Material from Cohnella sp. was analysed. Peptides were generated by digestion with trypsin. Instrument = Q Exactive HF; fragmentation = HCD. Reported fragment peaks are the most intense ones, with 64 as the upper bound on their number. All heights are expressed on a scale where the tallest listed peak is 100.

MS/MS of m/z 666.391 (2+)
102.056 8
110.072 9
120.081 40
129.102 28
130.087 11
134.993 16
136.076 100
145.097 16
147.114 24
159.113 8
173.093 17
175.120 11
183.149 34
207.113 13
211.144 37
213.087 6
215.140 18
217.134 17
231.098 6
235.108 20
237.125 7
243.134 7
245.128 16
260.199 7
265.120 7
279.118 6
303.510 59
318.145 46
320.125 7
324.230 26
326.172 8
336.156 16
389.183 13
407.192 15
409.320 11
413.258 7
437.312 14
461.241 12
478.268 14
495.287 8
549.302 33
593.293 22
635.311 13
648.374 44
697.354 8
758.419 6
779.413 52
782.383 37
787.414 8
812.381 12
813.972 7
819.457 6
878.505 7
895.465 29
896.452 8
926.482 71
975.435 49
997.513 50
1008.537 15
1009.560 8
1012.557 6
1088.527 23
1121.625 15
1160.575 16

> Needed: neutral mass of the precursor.
Taking the proton mass 1.00728 off the m/z and then multiplying by 2 gives 1330.767 Da.

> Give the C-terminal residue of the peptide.
Arginine [R].

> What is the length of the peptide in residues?
Its length is 13 residues.

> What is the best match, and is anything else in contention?
1. LPLLLFSTSGGAR | 0.99

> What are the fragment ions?
y1 at 175.120, y7 at 635.311, y8 at 782.383, y9 at 895.465, y10 at 1008.537, y11 at 1121.625, b2 at 211.144, b3 at 324.230, b4 at 437.312, a2 at 183.149, a4 at 409.320, internal FST-H2O at 318.145, internal FST at 336.156, imm F at 120.081

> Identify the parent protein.
Acetyl-coenzyme A carboxylase carboxyl transferase subunit beta (accD, A0ABT6TE13, Cohnella hashimotonis), residues 163 to 175.

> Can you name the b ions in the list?
b2, b3 and b4.

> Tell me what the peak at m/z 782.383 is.
m/z 782.383 is y8: the last 8 residues (FSTSGGAR), charge 1+.

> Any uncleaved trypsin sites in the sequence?
No missed cleavages.